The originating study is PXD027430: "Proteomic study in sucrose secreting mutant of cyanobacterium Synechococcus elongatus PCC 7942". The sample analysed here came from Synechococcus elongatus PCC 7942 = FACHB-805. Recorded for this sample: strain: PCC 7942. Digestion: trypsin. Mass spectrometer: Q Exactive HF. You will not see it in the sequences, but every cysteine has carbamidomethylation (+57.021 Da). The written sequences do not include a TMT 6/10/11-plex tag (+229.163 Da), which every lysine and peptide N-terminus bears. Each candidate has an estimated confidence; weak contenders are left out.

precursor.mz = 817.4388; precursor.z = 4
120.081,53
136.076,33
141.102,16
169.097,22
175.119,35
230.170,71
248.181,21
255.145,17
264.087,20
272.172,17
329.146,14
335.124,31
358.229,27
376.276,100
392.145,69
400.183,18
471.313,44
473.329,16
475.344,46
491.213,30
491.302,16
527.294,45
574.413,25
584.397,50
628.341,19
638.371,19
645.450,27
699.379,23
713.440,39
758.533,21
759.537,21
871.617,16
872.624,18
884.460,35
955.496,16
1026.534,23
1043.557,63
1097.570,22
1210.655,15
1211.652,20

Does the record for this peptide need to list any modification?
No, there is none to report.

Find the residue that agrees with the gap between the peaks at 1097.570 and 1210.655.
The residue mass of leucine or isoleucine (L/I) is 113.084, which matches the gap of 113.085.

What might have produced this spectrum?
QILEQSDPAFTELQNLLAAAGQATPSAPR
Conf.: confident

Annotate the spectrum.
175.119 = y1, 272.172 = y2, 527.294 = y5, 628.341 = y6, 699.379 = y7, 884.460 = y9, 955.496 = y10, 1026.534 = y11, 1097.570 = y12, 1210.655 = y13, 358.229 = b1, 471.313 = b2, 584.397 = b3, 713.440 = b4, 1043.557 = b7, 1211.652 = b9, 255.145 = y2-NH3, 141.102 = internal-PA-CO, 169.097 = internal-PA, 120.081 = immonium F, 230.170 = cleaved tag